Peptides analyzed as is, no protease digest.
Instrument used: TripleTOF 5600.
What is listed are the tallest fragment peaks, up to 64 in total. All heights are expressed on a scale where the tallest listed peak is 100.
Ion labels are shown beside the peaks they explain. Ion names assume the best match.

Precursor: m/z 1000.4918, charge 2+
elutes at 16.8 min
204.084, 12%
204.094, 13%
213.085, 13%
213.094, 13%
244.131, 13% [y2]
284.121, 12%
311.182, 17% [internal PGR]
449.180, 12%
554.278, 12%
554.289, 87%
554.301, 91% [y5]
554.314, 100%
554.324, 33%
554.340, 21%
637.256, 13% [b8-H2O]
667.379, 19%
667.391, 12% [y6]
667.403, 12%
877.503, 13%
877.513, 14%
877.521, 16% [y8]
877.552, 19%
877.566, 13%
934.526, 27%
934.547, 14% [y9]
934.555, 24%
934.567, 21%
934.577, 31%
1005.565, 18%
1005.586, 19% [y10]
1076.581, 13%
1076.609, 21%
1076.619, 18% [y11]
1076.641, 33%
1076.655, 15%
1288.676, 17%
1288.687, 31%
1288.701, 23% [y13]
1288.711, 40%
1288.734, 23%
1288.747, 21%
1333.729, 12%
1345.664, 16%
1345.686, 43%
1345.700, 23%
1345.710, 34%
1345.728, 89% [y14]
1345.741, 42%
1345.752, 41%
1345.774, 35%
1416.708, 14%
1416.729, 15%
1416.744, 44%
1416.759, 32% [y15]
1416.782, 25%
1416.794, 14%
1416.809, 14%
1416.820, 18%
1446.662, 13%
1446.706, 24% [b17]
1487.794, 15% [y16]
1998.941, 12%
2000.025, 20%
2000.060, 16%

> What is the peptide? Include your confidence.
GDAGPDAAGPDAAGPLLPGRPQ
Match confidence: firm

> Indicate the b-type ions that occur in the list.
b17.

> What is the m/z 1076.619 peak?
The peak at m/z 1076.619 is assigned to y11, which represents the last 11 residues (AAGPLLPGRPQ), charge 1+.

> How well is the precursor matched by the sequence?
The mass error is -3.4 ppm, as the calculated m/z is 1000.4952.